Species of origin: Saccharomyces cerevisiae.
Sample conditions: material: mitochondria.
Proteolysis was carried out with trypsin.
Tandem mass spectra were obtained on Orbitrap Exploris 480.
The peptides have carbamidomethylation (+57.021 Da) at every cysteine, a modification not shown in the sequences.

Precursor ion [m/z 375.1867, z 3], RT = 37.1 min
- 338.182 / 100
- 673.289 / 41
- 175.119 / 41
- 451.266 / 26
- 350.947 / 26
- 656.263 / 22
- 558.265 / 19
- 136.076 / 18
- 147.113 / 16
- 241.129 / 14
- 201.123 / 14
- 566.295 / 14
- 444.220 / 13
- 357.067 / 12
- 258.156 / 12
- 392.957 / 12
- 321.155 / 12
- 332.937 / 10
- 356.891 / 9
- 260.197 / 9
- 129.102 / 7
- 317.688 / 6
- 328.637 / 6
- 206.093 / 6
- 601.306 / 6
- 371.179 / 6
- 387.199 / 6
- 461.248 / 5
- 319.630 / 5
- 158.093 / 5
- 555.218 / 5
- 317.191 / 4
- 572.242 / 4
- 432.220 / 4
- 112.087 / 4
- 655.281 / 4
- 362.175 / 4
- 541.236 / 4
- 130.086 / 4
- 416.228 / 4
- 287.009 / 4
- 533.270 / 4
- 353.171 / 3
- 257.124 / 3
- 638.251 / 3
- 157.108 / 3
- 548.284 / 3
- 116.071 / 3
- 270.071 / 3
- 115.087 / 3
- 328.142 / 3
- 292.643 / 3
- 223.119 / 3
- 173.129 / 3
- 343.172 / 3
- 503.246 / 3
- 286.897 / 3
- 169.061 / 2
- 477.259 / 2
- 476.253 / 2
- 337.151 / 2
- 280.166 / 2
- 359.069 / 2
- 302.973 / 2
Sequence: TREGNDLYR, 99%
Modifications: none
Molecular formula: C46H74N16O17
Backbone bonds with an ion: 7 of 8
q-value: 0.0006
From protein: ATP synthase subunit beta, mitochondrial (ATP2, P00830)
Residues: 224-232
Species: Saccharomyces cerevisiae
Neutral mass: 1122.538 Da
Order not shown by the fragments: T1-R2
Marked peaks:
ion	m/z
y(2)+	338.182
b(6)+	673.289
y(1)+	175.119
y(3)+	451.266
b(6)-NH3+	656.263
b(5)+	558.265
Y immonium	136.076
b(2)-NH3+	241.129
y(4)+	566.295
b(4)+	444.220
b(2)+	258.156
y(2)-NH3+	321.155
b(6)-NH3++	328.637
b(3)+	387.199
y(1)-NH3+	158.093
R-NH3 immonium	112.087
b(6)-H2O+	655.281
b(5)-NH3+	541.236
a(4)+	416.228
y(1)-H2O+	157.108
y(4)-H2O+	548.284
b(6)-H2O++	328.142
int(REG)	343.172
y(8)-NH3++	503.246
b(6)++	337.151
Probably mixed in: KTM[Oxidation]VLTDAAR, 3+, precursor 374.54. Ions: y(3)+ 317.191, y(4)+ 432.220, b(4)+ 476.253, y(5)+ 533.270